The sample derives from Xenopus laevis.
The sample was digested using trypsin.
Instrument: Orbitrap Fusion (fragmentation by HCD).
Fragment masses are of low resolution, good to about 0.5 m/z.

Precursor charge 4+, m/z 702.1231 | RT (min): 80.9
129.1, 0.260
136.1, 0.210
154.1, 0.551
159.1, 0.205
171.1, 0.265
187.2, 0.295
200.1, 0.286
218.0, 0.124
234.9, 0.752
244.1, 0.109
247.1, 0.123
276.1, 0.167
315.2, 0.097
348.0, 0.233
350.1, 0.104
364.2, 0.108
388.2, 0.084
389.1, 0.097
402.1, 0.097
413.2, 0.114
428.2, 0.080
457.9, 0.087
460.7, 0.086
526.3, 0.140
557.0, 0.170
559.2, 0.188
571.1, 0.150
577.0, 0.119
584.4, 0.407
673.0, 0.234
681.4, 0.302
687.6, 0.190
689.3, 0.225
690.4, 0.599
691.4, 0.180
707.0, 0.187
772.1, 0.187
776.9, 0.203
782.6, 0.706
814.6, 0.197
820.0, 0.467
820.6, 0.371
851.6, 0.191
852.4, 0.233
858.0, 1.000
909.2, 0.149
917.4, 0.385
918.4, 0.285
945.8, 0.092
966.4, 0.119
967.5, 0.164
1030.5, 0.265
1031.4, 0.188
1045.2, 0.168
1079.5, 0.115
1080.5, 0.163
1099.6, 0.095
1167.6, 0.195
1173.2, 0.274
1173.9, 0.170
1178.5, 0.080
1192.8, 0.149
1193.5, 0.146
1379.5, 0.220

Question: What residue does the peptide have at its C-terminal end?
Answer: It is arginine (R).

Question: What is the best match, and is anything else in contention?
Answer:
#1 SM[Oxidation]LLSAVGGREVPIPDHIDIYHLTR (prob. 0.99)

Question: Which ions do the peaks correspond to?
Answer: y(23)^3 (858.0); b(2) (234.9); y(21)^3 (782.6); y(11)^2 (690.4); b(16)^2 (820.0); y(9)^2 (584.4); y(7) (917.4); y(7)+i (918.4); y(21)^2 (1173.2); y(8) (1030.5); b(3) (348.0); y(5) (689.3); y(11) (1379.5); imm(Y) (136.1); y(9) (1167.6); b(11)^2 (559.2); y(8)+i (1031.4); y(2) (276.1); y(4) (526.3); y(3) (389.1)

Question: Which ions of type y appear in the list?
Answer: y2, y3, y4, y5, y7, y8, y9, y11, y21 and y23.